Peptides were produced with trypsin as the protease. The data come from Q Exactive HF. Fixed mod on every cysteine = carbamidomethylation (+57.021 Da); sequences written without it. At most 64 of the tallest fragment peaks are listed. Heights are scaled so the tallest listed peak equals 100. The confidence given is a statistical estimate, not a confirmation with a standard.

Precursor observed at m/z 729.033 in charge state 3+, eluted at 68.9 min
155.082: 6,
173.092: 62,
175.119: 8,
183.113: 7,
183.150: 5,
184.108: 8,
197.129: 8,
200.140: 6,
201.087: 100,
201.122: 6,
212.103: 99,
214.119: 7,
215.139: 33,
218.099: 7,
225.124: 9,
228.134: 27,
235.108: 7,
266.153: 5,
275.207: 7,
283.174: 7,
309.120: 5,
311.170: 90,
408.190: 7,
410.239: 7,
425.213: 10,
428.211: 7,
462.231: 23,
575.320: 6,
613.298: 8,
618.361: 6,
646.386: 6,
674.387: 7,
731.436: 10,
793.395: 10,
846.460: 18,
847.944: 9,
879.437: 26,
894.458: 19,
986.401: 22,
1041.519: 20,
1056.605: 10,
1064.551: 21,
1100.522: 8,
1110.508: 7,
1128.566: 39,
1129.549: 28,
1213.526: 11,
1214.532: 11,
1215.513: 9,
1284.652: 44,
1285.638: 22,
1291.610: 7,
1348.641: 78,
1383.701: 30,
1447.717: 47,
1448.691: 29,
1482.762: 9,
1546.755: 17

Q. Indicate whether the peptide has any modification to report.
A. Yes. On the peptide: oxidation on M14.

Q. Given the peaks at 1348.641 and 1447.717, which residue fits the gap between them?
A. The separation is 99.076, consistent with valine (V) at residue mass 99.068.

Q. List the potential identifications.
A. AEINPNVVGYSFTM[Oxidation]EEIKK - confident

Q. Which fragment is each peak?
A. {"173.09": "a2", "201.09": "b2", "275.21": "y2", "311.17": "PNV internal", "410.24": "PNVV internal", "425.21": "NPNV internal", "428.21": "b4", "646.39": "y5", "879.44": "y15²⁺", "894.46": "b9", "1041.52": "y8", "1064.55": "y9-CH4SO", "1128.57": "y9", "1291.61": "b12", "1348.64": "y11", "1383.70": "y12-CH4SO", "1447.72": "y12", "1546.76": "y13"}

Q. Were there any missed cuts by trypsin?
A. No cut occurred after K18, so the count is 1.